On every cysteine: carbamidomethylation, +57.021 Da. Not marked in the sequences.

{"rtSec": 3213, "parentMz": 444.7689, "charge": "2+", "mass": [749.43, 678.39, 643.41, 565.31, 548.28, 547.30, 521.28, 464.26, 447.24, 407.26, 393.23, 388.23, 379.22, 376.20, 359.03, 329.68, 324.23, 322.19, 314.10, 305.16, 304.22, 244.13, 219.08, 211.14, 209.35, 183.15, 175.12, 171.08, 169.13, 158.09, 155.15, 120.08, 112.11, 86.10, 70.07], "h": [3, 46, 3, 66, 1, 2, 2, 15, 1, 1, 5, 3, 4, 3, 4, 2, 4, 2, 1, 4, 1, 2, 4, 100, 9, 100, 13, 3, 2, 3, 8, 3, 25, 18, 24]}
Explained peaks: 175.12 = y1 +R, 322.19 = y2 +F, 393.23 = y3 +A, 464.26 = y4 +A, 565.31 = y5 +T, 678.39 = y6 +I, 749.43 = y7 +A, 211.14 = b2 +[+26.0157]-LA, 324.23 = b3 +I, 158.09 = y1-NH3, 305.16 = y2-NH3, 376.20 = y3-NH3, 447.24 = y4-NH3, 547.30 = y5-H2O, 548.28 = y5-NH3, 407.26 = b4-H2O, 112.11 = a1, 183.15 = a2, 244.13 = TAA internal, 86.10 = imm L/I, 120.08 = imm F
Best match: [+26.0157]-LAITAAFR (90%)
PTMs: an acetaldehyde adduct on the N-terminus
Precursor mass error: +0.4 ppm
Protein: Fructose-bisphosphate aldolase class 2 (fbaA, Q55664)
Residues: 282-289
Protein's organism: Synechocystis sp.
Neutral mass: 887.523 Da

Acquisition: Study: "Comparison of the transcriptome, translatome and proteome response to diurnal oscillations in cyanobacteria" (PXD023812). The material is from Synechocystis sp. PCC 6803 substr. GT-I. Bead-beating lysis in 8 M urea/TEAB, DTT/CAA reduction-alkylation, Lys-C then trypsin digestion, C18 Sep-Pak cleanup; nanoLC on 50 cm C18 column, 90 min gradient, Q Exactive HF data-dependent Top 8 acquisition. Recorded for this sample: strain: PCC 6803 substrain GT-I; material: cells; medium: BG-11; setting: turbidostat photobioreactor, artificial day-night light regime, 7% CO2. For digestion, trypsin was used. Note that the data were acquired on Q Exactive HF with HCD fragmentation.